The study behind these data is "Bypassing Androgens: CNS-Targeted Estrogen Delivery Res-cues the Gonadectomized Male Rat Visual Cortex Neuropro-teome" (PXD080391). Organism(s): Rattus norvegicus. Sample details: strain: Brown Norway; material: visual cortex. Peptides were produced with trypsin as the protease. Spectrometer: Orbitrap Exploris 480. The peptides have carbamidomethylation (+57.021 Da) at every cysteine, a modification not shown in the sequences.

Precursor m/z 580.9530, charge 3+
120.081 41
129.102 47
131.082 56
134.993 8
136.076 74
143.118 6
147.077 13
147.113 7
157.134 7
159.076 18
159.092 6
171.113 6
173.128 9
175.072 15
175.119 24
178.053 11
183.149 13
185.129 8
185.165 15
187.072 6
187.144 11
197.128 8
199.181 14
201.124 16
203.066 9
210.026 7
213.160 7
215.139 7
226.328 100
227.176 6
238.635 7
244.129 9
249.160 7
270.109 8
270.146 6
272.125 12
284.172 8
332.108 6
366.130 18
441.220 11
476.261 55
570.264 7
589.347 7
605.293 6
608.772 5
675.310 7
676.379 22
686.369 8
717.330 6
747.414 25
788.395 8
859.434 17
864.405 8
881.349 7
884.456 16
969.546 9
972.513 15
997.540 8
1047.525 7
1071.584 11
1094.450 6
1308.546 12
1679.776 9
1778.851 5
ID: SDYISEDALASLPGFR (firm, 99%)
Modifications: none; Formula: C77H117N19O27; Calculated monoisotopic mass: 1739.8366 Da; Precursor mass error: +0.3 ppm; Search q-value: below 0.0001; Neutral mass: 1739.837 Da
Matched peaks: imm Y at 136.076 | y4 at 476.261 | imm F at 120.081 | y7 at 747.414 | y1 at 175.119 | y6 at 676.379 | b3 at 366.130 | a2 at 175.072 | b2 at 203.066 | b8 at 881.349 | y5 at 589.347 | y4^2 at 238.635 | int SED at 332.108